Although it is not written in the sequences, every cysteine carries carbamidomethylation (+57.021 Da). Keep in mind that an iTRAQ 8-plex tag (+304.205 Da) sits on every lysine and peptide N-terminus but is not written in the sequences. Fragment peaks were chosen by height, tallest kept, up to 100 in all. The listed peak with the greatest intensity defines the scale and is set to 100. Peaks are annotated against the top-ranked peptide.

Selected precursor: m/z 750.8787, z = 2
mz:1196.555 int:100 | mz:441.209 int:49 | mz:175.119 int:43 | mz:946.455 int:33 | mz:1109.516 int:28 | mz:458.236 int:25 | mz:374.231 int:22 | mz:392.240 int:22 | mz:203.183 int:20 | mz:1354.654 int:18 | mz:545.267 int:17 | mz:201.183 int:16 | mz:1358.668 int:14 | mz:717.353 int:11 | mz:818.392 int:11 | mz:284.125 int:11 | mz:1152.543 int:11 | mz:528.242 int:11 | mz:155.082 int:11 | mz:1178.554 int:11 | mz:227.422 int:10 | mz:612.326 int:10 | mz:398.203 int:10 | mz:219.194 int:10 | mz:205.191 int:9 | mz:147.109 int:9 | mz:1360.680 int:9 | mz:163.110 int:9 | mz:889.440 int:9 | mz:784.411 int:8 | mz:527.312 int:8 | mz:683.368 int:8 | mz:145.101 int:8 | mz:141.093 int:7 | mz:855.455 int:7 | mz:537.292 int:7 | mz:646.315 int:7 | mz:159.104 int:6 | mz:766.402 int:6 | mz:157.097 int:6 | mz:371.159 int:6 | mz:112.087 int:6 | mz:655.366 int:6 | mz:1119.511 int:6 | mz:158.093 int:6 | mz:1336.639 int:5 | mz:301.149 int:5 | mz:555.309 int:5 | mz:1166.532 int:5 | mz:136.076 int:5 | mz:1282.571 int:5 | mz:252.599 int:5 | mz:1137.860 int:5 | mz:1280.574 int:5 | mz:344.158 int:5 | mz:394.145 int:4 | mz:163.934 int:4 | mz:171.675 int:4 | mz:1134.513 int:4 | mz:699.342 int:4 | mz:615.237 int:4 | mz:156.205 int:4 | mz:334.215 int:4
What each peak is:
175.119  y1 +R
458.236  y4 +PGE
545.267  y5 +S
646.315  y6 +T
717.353  y7 +A
818.392  y8 +T
889.440  y9 +A
946.455  y10 +G
1109.516  y11 +Y
392.240  b1 +S
555.309  b2 +Y
612.326  b3 +G
683.368  b4 +A
784.411  b5 +T
855.455  b6 +A
158.093  y1-NH3
344.158  y3-NH3
441.209  y4-NH3
528.242  y5-NH3
699.342  y7-H2O
537.292  b2-H2O
766.402  b5-H2O
527.312  a2
155.082  int. PG
284.125  int. PGE
301.149  int. GATA
112.087  immonium R-NH3
136.076  immonium Y
Candidates:
- SYGATATSPGER (99%)
Mods: only the fixed ones
Monoisotopic mass: 1499.7523 Da
Matched intensity: 50%
Bonds covered: 9 of 11
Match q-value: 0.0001
Measured neutral mass: 1499.743 Da

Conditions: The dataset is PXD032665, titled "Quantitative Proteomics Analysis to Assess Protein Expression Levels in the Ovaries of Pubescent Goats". Origin (species): Capra hircus. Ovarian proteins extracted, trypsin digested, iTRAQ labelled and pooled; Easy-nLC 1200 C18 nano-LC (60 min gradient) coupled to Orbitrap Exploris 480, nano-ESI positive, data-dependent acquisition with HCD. Recorded for this sample: strain: Anhui white goat; material: ovary; itraq mix: prepubertal and pubertal ovaries. Cleaved with trypsin.